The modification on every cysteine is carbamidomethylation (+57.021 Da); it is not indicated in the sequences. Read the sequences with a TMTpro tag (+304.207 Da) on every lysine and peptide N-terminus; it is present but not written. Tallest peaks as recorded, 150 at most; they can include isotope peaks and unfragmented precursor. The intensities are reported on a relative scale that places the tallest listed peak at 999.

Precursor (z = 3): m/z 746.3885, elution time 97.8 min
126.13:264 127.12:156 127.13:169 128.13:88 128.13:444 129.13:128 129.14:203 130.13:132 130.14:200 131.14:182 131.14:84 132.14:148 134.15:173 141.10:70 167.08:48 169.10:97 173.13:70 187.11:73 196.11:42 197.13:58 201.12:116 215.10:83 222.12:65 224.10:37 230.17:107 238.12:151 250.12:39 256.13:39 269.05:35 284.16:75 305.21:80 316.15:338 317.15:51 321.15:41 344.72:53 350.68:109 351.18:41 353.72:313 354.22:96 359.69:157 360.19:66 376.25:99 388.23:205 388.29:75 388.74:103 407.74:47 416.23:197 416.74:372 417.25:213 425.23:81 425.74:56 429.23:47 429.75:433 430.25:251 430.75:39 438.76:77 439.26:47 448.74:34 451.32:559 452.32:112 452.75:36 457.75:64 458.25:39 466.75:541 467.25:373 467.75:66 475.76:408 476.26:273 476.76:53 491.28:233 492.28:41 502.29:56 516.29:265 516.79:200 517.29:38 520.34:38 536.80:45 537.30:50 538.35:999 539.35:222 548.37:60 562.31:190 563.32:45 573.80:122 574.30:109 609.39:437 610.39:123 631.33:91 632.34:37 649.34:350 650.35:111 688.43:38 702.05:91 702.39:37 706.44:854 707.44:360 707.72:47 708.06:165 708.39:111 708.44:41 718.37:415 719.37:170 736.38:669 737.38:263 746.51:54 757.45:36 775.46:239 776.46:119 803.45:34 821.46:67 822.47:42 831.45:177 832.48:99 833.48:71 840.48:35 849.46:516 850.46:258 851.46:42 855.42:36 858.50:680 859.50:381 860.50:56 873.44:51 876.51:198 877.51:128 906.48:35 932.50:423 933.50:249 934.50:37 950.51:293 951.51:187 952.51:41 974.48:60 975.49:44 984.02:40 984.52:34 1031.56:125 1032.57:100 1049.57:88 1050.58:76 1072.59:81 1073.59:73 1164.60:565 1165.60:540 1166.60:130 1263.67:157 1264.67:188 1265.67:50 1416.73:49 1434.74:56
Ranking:
1. ADASSLTVDVTS[Phospho]PASK (99%)
Mods: phosphorylation on S12; Mass error: -2.2 ppm; Explained intensity: 68%; Cleavages seen: 15 of 15
Fragment ions:
- y1, 451.32
- y2, 538.35
- y3, 609.39
- y4, 706.44
- y4(2+), 353.72
- y5, 873.44
- y6, 974.48
- b1, 376.25
- b2, 491.28
- b3, 562.31
- b4, 649.34
- b5, 736.38
- b6, 849.46
- b7, 950.51
- b8, 1049.57
- b9, 1164.60
- b10, 1263.67
- y2-18, 520.34
- y4-18, 688.43
- y4-18(2+), 344.72
- y5-98, 775.46
- y5-18, 855.42
- y5-98(2+), 388.23
- y6-98, 876.51
- y6-98(2+), 438.76
- b4-18, 631.33
- b5-18, 718.37
- b6-18, 831.45
- b7-18, 932.50
- b8-18, 1031.56
- a6, 821.46
- internal-PA-28, 141.10
- internal-PA, 169.10
- internal-SL-28, 173.13
- internal-VD-28, 187.11
- internal-SL, 201.12
- internal-VD, 215.10
- internal-PAS-18, 238.12
- internal-PAS, 256.13
- internal-TS[Phospho], 269.05
- internal-TVD, 316.15
- internal-LTVD, 429.23
- whole tag, 305.21
- reporter ion, 126.13
- reporter ion, 127.12
- reporter ion, 127.13
- reporter ion, 128.13
- reporter ion, 128.13
- reporter ion, 129.13
- reporter ion, 129.14
- reporter ion, 130.13
- reporter ion, 130.14
- reporter ion, 131.14
- reporter ion, 131.14
- reporter ion, 132.14
- reporter ion, 134.15
- internal-TVD 13C, 317.15
- y4(2+) 13C, 354.22
- y5-98(2+) 13C, 388.74
- y6-98(2+) 13C, 439.26
- y1 13C, 452.32
- b2 13C, 492.28
- y2 13C, 539.35
- b3 13C, 563.32
- y3 13C, 610.39
- b4-18 13C, 632.34
- b4 13C, 650.35
- y4 13C, 707.44
- b5-18 13C, 719.37
- b5 13C, 737.38
- y5-98 13C, 776.46
- a6 13C, 822.47
- b6 13C, 850.46
- b6 13C2, 851.46
- y6-98 13C, 877.51
- b7-18 13C, 933.50
- b7-18 13C2, 934.50
- b7 13C, 951.51
- b7 13C2, 952.51
- y6 13C, 975.49
- b8-18 13C, 1032.57
- b8 13C, 1050.58
- b9 13C, 1165.60
- b9 13C2, 1166.60
- b10 13C, 1264.67
- b10 13C2, 1265.67

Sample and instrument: The sample: fraction: 6. Enzyme used for proteolysis: trypsin. The experiment used HCD for fragmentation.